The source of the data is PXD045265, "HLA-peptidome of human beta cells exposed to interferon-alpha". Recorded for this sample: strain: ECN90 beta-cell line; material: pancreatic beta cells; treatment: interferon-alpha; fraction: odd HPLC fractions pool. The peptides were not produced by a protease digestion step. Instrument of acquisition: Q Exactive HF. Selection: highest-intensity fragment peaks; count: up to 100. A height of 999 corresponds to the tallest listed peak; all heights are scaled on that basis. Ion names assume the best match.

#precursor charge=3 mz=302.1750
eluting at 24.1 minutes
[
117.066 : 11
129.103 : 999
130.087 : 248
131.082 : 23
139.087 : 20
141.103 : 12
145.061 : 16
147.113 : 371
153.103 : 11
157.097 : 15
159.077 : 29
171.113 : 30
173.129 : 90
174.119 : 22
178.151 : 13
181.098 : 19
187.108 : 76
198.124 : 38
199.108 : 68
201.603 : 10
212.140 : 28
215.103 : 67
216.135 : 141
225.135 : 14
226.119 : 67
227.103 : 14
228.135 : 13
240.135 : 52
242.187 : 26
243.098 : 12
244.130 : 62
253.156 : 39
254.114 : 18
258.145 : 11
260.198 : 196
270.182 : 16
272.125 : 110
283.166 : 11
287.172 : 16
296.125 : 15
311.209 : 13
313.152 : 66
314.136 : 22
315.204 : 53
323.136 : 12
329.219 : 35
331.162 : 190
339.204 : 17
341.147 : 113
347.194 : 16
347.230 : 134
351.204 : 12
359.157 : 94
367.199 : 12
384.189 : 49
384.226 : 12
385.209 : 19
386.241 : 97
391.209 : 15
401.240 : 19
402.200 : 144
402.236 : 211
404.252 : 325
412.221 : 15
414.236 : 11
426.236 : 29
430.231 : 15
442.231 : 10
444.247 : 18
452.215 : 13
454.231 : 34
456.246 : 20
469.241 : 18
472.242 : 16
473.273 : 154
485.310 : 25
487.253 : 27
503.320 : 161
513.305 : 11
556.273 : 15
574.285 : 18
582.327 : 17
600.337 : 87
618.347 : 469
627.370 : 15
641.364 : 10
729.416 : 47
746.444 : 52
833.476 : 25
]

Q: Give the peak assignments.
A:
147.113: y1
260.198: y2
347.230: y3
174.119: y3++
404.252: y4
503.320: y5
618.347: y6
746.444: y7
833.476: y8
159.077: b2
287.172: b3
402.200: b4
201.603: b4++
129.103: y1-H2O
130.087: y1-NH3
242.187: y2-H2O
329.219: y3-H2O
386.241: y4-H2O
485.310: y5-H2O
600.337: y6-H2O
729.416: y7-NH3
384.189: b4-H2O
131.082: a2
117.066: int(GS-CO)
145.061: int(GS)
157.097: int(VG)
187.108: int(DV-CO)
198.124: int(SK-H2O)
215.103: int(DV)
216.135: int(SK)
240.135: int(GSL-H2O)
244.130: int(KD)
258.145: int(GSL)
272.125: int(DVG)
313.152: int(SKD-H2O)
331.162: int(SKD)
359.157: int(DVGS)
430.231: int(SKDV)

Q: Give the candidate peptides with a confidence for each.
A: ASKDVGSLK
ID confidence: firm

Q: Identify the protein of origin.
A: Beta-crystallin A2 (CRYBA2, P53672), residues 136 to 144.

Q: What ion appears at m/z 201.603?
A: The peak at m/z 201.603 comes from b4++, that is, the first 4 residues (ASKD), charge 2+.